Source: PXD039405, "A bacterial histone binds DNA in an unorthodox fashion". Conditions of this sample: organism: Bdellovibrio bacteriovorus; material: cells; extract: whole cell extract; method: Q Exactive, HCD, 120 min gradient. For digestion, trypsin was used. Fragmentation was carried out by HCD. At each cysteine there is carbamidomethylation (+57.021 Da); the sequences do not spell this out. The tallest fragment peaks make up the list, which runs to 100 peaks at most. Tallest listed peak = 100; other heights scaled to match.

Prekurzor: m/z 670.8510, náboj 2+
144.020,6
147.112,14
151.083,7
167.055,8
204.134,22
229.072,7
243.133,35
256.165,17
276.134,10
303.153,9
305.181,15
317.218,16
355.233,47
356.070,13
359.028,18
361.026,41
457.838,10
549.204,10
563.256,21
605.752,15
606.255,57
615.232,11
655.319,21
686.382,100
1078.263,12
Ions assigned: y1 147.112, y2 204.134, y3 305.181, y8 686.382, b2 243.133, b5 655.319
Likeliest peptide: LEFQHPGGAVTGK
How sure: good
Close rivals: none
Modifications: none
Chemical formula: C60H93N17O18
Monoisotopic mass: 1339.6884 Da
Cleavages seen: 5 of 12
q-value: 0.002
Protein's organism: Bdellovibrio bacteriovorus
Stretches of unproven order: L1-E2, F3-H5, P6-V10